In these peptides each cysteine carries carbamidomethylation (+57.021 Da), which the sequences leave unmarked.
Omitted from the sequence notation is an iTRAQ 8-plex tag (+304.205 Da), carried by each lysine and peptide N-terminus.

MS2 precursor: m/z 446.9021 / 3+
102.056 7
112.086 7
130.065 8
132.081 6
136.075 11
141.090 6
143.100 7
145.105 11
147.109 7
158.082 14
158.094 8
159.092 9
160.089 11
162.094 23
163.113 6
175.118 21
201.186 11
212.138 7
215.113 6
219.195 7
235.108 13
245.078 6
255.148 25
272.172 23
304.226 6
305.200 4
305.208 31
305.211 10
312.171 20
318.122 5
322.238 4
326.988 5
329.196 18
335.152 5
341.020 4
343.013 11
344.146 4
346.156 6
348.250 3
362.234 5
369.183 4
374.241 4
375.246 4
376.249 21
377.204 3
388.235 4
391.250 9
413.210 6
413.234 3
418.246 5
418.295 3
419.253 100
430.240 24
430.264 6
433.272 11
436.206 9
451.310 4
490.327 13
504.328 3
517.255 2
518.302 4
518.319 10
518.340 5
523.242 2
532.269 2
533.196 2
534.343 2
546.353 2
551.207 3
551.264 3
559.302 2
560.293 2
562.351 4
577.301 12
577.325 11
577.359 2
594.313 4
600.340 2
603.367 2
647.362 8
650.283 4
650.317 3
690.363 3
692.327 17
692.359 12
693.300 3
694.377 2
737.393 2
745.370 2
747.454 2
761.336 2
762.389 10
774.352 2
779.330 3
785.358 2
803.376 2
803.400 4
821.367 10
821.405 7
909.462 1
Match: NVEDFTGPR (confidence 99%)
Modifications: only the fixed ones; Calculated mass: 1337.6882 Da; Explained intensity: 44%; Bonds covered: 8 of 8; Source protein: Signal peptidase complex subunit 3 (SPCS3, A0ABI7VW33); Organism: Felis catus
Peak annotations:
| m/z | ion |
|---|---|
| 419.253 | b1 |
| 255.148 | y2-17 |
| 430.240 | y4 |
| 272.172 | y2 |
| 175.118 | y1 |
| 312.171 | y3-17 |
| 329.196 | y3 |
| 692.327 | y6 |
| 490.327 | a2 |
| 577.301 | y5 |
| 305.211 | whole tag |
| 762.389 | b4 |
| 821.367 | y7 |
| 518.319 | b2 |
| 647.362 | b3 |
| 158.094 | y1-17 |
| 112.086 | immonium R-17 |
| 245.078 | ED internal |
| 413.210 | y4-17 |
| 344.146 | VED internal |
| 559.302 | y5-18 |
| 803.376 | y7-18 |
| 560.293 | y5-17 |
| 745.370 | b4-17 |
| 909.462 | b5 |

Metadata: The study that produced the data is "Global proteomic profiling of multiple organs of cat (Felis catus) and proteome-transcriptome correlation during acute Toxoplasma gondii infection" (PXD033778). Species of origin: Felis catus. Sample details: time: 7 days post-infection. The peptides result from digestion with trypsin. Instrument of acquisition: TripleTOF 5600.